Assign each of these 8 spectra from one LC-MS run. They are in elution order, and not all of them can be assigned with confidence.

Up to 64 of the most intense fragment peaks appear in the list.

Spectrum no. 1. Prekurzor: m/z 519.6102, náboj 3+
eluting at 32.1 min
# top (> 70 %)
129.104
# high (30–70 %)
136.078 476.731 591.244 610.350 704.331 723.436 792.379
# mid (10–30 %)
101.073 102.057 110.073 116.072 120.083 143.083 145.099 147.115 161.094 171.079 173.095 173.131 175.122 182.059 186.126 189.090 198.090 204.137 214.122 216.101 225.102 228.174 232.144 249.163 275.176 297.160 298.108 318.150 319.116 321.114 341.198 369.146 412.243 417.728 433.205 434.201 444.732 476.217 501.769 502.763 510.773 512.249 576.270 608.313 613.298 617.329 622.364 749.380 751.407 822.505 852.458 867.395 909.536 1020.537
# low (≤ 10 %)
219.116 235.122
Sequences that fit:
* AH[+15.9949]VNVGTIGHVDHGK (confidence 40%)
Fragment ions: 129.10 [y1-H2O], 510.77 [y10^2], 147.12 [y1], 186.13 [y2-H2O], 204.14 [y2], 749.38 [y7], 341.20 [y3], 501.77 [b10^2], 225.10 [b2], 1020.54 [y10], 110.07 [immonium H], 617.33 [y12^2]

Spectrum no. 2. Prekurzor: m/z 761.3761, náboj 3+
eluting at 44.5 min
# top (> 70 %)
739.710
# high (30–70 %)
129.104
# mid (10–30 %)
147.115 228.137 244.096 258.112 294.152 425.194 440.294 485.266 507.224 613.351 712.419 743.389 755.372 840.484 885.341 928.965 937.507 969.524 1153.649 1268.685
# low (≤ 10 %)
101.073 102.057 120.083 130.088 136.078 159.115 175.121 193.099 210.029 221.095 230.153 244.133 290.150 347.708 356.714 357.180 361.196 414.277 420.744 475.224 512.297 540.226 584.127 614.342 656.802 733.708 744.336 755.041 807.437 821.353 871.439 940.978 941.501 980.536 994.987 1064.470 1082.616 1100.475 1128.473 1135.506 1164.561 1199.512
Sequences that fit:
* RAGINTVQELADKSEEDMM[+15.9949]K at M+1 (confidence 90%)
* RAGINTVQELADKSEEDM[+15.9949]MK at M+1 (confidence 5%)
Formula: C92H157N27O36S2
Calculated mass: 2280.0726 Da
Bonds covered: 13 of 19
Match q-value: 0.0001
Fragment ions (best match): 739.71 [precursor-CH4SO^3], 129.10 [y1-H2O], 969.52 [b9], 712.42 [b7], 147.12 [y1], 928.97 [b17^2], 485.27 [b9^2], 885.34 [y7], 613.35 [b6], 425.19 [y3], 755.37 [precursor-NH3^3], 1268.69 [b12], 507.22 [y8^2], 1153.65 [b11], 840.48 [b8], 294.15 [y2], 1082.62 [b10], 130.09 [y1-NH3], 1199.51 [y10], 540.23 [y4], 1128.47 [y9], 101.07 [immonium Q], 755.04 [precursor-H2O^3], 356.71 [b7^2], 1064.47 [y9-CH4SO], 1135.51 [y10-CH4SO], 357.18 [VQE internal], 656.80 [y11^2], 347.71 [b7-H2O^2], 102.06 [immonium E], 512.30 [b5], 420.74 [b8^2], 230.15 [y2-CH4SO], 475.22 [y8-CH4SO^2], 361.20 [y3-CH4SO]

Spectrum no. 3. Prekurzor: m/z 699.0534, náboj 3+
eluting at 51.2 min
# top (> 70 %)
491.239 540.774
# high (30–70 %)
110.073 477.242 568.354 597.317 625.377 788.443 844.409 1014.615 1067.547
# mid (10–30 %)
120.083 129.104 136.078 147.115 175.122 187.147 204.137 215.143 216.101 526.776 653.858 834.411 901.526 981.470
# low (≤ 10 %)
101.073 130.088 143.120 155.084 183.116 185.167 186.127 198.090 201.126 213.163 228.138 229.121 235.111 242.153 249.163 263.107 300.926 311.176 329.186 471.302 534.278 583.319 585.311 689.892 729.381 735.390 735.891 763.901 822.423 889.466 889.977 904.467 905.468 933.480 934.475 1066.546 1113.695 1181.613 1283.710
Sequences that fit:
* MRQEALDHVLLYGPPGLGK at M+1 (confidence 99%)
Formula: C94H152N26O26S
Calculated mass: 2093.1092 Da
Bonds covered: 12 of 18
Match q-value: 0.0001
Fragment ions: 491.24 [b8^2], 540.77 [b9^2], 597.32 [b10^2], 110.07 [immonium H], 844.41 [b7], 625.38 [y7], 1014.62 [y10], 788.44 [y8], 568.35 [y6], 901.53 [y9], 653.86 [b11^2], 129.10 [y1-H2O], 136.08 [immonium Y], 204.14 [y2], 147.12 [y1], 981.47 [b8], 763.90 [b13^2], 471.30 [y5], 201.13 [LD-CO internal], 735.89 [b12^2 iso1], 213.16 [VL internal], 130.09 [y1-NH3], 735.39 [b12^2], 229.12 [LD internal], 228.14 [GLG internal], 729.38 [b6], 155.08 [GP internal], 186.13 [y2-H2O], 185.17 [VL-CO internal], 101.07 [immonium Q], 889.47 [b16^2]

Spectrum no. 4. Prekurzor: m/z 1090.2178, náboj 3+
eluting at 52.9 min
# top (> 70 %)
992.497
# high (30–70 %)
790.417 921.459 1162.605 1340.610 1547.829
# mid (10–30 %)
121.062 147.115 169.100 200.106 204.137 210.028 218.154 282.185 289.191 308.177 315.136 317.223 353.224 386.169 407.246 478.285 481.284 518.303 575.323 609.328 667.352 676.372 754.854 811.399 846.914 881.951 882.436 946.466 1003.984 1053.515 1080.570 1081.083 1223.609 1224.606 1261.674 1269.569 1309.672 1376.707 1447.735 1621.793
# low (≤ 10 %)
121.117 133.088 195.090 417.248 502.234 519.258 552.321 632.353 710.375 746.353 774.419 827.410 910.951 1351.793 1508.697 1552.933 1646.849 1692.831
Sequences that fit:
* GHLVAMTGDGTNDAPALAQADVAVAMNTGTQAAK at M+1 (confidence 99%)
Formula: C135H223N41O49S2
Calculated mass: 3266.5660 Da
Bonds covered: 26 of 33
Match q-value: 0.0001
Fragment ions: 992.50 [y10], 1162.61 [y12], 921.46 [y9], 1340.61 [b14], 790.42 [y8], 1376.71 [y14], 676.37 [y7], 169.10 [AP internal], 575.32 [y6], 481.28 [PALAQ internal], 882.44 [b9], 1003.98 [b21^2], 147.12 [y1], 1447.74 [y15], 289.19 [y3], 308.18 [b3], 282.19 [PAL internal], 811.40 [b17^2], 200.11 [AQ internal], 1261.67 [y13], 407.25 [b4], 218.15 [y2], 353.22 [APAL internal], 478.29 [b5], 1621.79 [b17], 609.33 [b6], 754.85 [b16^2], 1053.52 [b22^2], 315.14 [QAD internal], 1269.57 [b13], 518.30 [y5], 946.47 [b20^2], 846.91 [b18^2], 1692.83 [b18], 710.38 [b7], 1508.70 [b16], 1646.85 [y17], 910.95 [b19^2], 195.09 [b2], 552.32 [PALAQA internal], 417.25 [y4]

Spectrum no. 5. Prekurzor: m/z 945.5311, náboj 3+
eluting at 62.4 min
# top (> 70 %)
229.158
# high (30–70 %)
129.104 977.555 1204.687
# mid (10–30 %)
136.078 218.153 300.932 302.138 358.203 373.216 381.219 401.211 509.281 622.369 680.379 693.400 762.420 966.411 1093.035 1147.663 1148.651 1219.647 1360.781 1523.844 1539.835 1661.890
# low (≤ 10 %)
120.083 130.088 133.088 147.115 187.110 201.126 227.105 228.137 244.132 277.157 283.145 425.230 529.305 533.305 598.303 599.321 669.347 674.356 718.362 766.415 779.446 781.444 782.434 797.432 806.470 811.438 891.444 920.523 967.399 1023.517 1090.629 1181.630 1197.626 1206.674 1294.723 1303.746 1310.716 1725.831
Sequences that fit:
* VSDVKPGQWIAIYGIGGLGNLAIQYAK at M+3 (confidence 99%)
Formula: C132H207N33O36
Calculated mass: 2830.5382 Da
Bonds covered: 18 of 26
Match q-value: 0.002
Fragment ions: 129.10 [y1-H2O], 1204.69 [y12], 977.56 [y9], 1147.66 [y11], 693.40 [y6], 381.22 [y3], 136.08 [immonium Y], 302.14 [b3], 509.28 [y4], 622.37 [y5], 218.15 [y2], 373.22 [a4], 401.21 [b4], 147.12 [y1], 920.52 [y8], 811.44 [b8], 187.11 [b2], 529.31 [b5], 283.15 [PGQ internal], 1090.63 [y10], 201.13 [y2-NH3], 228.14 [GIG internal], 1181.63 [b11], 130.09 [y1-NH3], 1294.72 [b12]

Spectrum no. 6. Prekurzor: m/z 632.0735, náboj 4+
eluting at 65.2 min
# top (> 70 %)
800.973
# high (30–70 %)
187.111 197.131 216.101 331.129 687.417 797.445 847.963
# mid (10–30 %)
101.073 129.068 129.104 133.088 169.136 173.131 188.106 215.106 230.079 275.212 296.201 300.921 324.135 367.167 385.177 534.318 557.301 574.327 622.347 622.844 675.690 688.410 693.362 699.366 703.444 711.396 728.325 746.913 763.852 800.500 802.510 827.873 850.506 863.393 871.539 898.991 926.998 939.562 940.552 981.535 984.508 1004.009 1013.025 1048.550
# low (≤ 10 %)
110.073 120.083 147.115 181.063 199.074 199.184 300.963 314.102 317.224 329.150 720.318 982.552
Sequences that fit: no reliable match

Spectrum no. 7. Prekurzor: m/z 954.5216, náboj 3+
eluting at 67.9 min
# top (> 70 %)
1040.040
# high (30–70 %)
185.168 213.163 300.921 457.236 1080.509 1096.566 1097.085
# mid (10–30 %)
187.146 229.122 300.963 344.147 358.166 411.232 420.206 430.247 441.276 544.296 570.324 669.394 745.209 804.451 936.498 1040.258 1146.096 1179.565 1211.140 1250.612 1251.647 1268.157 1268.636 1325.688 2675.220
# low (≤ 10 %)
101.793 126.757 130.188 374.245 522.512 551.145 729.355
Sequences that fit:
* LVIDEVIPAELLDDETKYFINPTGR at M+1 (confidence 90%)
Formula: C130H206N30O42
Calculated mass: 2859.4906 Da
Bonds covered: 10 of 24
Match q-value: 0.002
Fragment ions: 1040.04 [y18^2], 213.16 [b2], 185.17 [a2], 457.24 [VIDE internal], 1096.57 [y19^2], 570.32 [b5], 1325.69 [y11], 669.39 [b6], 430.25 [y4], 358.17 [IDE internal], 229.12 [ID internal], 441.28 [b4], 804.45 [y7], 1146.10 [y20^2], 1268.16 [y22^2], 411.23 [IPAE internal], 544.30 [y5]

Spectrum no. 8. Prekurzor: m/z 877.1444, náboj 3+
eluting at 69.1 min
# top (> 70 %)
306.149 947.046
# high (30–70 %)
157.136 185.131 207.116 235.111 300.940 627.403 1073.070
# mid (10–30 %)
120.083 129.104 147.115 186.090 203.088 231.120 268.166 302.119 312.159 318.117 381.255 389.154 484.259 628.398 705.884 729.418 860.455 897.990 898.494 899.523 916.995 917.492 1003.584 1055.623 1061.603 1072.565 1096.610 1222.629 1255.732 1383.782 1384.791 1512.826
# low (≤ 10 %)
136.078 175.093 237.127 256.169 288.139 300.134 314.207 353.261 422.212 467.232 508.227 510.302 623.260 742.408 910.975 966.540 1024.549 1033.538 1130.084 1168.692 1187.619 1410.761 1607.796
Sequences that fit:
* SFAMADLPGLIEGASLGVGLGHQFLK at M+1 (confidence 99%)
Formula: C120H190N30O34S
Calculated mass: 2627.3781 Da
Bonds covered: 16 of 25
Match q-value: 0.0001
Fragment ions: 947.05 [y19^2], 306.15 [b3], 207.12 [a2], 235.11 [b2], 1055.62 [y10], 899.52 [y8], 120.08 [immonium F], 1384.79 [y14 iso1], 1383.78 [y14], 381.26 [LPGL internal], 129.10 [y1-H2O], 1096.61 [y22^2], 1003.58 [y20^2], 389.15 [AMAD internal], 1512.83 [y15], 898.49 [y18^2], 1255.73 [y12], 318.12 [MAD internal], 203.09 [AM internal], 147.12 [y1], 268.17 [y4^2], 729.42 [y6], 175.09 [AM-CO internal], 288.14 [b3-H2O], 510.30 [PGLIE internal], 1168.69 [y11], 623.26 [b6], 508.23 [b5]

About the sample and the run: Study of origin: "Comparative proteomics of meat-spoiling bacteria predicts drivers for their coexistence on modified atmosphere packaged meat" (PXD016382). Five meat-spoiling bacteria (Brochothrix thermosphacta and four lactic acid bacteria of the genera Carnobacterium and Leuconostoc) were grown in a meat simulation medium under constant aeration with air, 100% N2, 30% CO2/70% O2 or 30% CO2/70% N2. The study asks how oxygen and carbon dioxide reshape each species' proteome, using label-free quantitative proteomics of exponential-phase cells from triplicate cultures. Sample conditions: material: bacterial cells; medium: meat simulation medium; time: exponential growth phase. Peptides were generated by digestion with trypsin. Spectra from Q Exactive HF-X, fragmentation method HCD.